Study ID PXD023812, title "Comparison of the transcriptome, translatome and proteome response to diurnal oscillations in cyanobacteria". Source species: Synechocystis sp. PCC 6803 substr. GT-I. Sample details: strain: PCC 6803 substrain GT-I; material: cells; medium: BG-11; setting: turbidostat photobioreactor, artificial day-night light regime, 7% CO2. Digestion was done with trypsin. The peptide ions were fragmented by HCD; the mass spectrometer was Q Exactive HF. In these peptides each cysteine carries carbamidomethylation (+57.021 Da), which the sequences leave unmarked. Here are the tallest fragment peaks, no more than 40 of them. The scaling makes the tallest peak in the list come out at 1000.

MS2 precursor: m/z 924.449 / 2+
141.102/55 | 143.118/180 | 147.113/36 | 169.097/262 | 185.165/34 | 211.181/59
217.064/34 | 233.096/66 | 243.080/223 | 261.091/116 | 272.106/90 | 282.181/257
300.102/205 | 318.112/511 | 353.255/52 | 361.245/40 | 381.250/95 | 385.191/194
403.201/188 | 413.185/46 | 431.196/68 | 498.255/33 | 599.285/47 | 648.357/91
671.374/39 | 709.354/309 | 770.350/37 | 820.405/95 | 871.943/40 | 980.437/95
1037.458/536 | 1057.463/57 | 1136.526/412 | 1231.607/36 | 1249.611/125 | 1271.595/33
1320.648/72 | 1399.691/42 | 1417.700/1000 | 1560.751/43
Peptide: EMGIPAIVGCGDATDTIK (0.99)
Chemical formula: C77H130N20O28S2
Intensity explained: 84%
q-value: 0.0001
Protein's organism: Synechocystis sp.
Precursor neutral mass: 1846.883 Da
Order taken from the database: E1-M2, G11-D12, A13-D15, T16-I17
Interpreted peaks:
1417.700 → y14
1037.458 → y10
318.112 → b3
1136.526 → y11
709.354 → y14^2
169.097 → internal PA
282.181 → internal IPA
243.080 → b2-H2O
300.102 → b3-H2O
403.201 → a4
1249.611 → y12
261.091 → b2
820.405 → y8
381.250 → internal PAIV
980.437 → y9
648.357 → y6
1320.648 → y13
431.196 → b4
233.096 → a2
141.102 → internal PA-CO
599.285 → b6
413.185 → b4-H2O
1399.691 → y14-H2O
361.245 → y3
1231.607 → y12-H2O
147.113 → y1